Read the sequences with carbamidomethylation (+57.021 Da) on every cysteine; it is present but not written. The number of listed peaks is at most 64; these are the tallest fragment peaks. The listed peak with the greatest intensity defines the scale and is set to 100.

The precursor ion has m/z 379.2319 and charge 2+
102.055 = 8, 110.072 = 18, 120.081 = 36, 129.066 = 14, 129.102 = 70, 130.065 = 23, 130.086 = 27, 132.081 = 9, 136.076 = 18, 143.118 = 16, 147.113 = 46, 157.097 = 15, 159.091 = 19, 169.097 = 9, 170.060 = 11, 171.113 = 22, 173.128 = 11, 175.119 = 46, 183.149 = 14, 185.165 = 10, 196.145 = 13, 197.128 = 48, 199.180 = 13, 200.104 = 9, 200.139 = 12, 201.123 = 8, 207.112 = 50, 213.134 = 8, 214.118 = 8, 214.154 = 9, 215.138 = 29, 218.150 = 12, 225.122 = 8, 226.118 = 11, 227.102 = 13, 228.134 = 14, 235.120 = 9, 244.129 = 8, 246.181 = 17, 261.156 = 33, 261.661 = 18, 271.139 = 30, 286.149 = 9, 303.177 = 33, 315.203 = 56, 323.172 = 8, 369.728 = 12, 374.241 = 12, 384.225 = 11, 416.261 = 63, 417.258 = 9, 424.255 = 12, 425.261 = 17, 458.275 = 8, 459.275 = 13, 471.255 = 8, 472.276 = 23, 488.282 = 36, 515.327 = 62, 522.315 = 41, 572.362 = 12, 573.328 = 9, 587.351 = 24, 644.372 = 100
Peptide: LGVNLNK
Chance of being right: 0.99
Formula: C33H60N10O10; Mass error: -0.2 ppm; Explained intensity: 32%; Bond coverage: 6 of 6; From protein: Failed axon connections homolog (Faxc, Q3UMF9); Observed mass: 756.449 Da
Annotation: y6 (644.37), y1-18 (129.10), y1 (147.11), y4 (488.28), y2 (261.16), int GVN (271.14), y1-17 (130.09), y5 (587.35), b2 (171.11), a2 (143.12), y3 (374.24), b4 (384.23), y2-17 (244.13), y4-17 (471.26)

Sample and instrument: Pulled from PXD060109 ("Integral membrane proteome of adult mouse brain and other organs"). Source organism: Mus musculus. Experimental condition: genotype: wild type; material: bladder; extract: integral membrane fraction (carbonate-extracted); time: adult. The peptides result from digestion with trypsin.